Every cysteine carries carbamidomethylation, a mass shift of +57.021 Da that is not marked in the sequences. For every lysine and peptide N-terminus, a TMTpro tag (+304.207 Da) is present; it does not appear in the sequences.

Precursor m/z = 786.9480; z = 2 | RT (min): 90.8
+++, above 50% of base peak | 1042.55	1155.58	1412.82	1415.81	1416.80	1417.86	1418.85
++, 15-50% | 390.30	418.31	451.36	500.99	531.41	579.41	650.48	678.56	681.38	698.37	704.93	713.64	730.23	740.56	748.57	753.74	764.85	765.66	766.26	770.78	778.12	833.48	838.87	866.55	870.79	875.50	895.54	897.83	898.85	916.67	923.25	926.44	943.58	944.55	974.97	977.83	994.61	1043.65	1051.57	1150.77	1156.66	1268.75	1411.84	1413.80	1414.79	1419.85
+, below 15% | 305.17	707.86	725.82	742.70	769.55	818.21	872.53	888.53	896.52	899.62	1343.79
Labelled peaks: 579.41 y5, 895.54 y8 +NMA, 1042.55 y9 +F, 1155.58 y10 +L, 418.31 b1 +L, 531.41 b2 +L, 678.56 b3 +F, 994.61 b6 +NMA, 1051.57 b7 +G, 1150.77 b8 +V, 305.17 y2-NH3, 390.30 a1, 650.48 a3 or y6, 778.12 precursor-H2O++, 896.52 y8 M+1, 1043.65 y9 M+1, 1156.66 y10 M+1
First choice: LLFNMAGVTFR (99%)
Mass error: -0.3 ppm | Backbone bonds with an ion: 6 of 10 | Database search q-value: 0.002 | Precursor neutral mass: 1571.881 Da

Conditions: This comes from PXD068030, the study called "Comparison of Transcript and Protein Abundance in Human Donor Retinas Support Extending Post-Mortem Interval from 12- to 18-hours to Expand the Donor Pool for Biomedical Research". Organism: Homo sapiens. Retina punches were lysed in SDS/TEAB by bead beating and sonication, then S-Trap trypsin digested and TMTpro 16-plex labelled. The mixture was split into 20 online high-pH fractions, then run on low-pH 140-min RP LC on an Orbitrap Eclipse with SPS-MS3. Sample conditions: material: retina (macular punch inferior to fovea); mixed in multiplex: post-mortem interval 12 h and 18 h, 7 donors; fraction: high pH fraction 40% acetonitrile. enzyme=trypsin. How were the spectra acquired? On Orbitrap Eclipse, using CID. Low-resolution MS/MS; allow 0.5 m/z on fragment masses.